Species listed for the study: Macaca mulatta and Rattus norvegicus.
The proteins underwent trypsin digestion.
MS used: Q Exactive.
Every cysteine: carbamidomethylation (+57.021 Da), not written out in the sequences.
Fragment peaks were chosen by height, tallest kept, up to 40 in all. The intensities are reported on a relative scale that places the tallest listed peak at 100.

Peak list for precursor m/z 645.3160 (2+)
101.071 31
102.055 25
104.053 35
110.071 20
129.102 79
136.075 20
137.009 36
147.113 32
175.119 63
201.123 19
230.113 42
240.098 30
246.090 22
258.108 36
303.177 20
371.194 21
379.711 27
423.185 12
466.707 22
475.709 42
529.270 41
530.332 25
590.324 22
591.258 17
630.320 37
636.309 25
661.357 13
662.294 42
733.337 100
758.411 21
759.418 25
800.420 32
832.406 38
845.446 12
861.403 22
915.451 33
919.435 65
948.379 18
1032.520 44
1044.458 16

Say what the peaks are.
175.119 is y1; 591.258 is y5; 662.294 is y6; 733.337 is y7; 832.406 is y8; 919.435 is y9; 1032.520 is y10; 258.108 is b2; 371.194 is b3; 240.098 is b2-H2O; 101.071 is a1; 230.113 is a2; 636.309 is prec-H2O(2+); 201.123 is LS internal; 102.055 is E immonium

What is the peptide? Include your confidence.
QELSVAAQGACR
Reliability: 0.99

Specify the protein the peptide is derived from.
Agrin (AGRN, A0A1D5QLN8, Macaca mulatta), residues 739 to 750.